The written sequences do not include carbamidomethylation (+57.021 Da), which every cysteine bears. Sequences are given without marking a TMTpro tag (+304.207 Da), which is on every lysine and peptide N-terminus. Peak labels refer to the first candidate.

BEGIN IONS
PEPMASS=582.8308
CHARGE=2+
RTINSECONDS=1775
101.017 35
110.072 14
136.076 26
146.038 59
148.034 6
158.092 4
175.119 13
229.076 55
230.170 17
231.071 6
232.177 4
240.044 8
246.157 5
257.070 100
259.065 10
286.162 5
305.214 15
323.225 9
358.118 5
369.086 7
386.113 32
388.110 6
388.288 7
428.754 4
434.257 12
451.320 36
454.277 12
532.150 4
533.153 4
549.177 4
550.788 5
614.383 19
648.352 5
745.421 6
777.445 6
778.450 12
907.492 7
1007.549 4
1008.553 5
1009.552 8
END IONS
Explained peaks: 175.119 (y1 +R) | 745.421 (y7) | 158.092 (y1-NH3) | 305.214 (intact tag)
Likeliest peptide: DAVVEATR
ID confidence: moderate, 70%
Other possibilities: DVEIASAR, very weak, 10%
The evidence is split between these peptides.

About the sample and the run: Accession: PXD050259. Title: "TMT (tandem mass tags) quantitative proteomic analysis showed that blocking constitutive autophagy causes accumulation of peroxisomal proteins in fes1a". This one is from Arabidopsis thaliana. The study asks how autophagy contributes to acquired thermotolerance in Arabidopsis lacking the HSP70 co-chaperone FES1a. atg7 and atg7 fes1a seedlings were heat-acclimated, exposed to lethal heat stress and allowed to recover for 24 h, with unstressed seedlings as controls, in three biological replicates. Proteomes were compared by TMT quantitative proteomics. Proteins were subjected to digestion with trypsin. Setup: Q Exactive HF, HCD.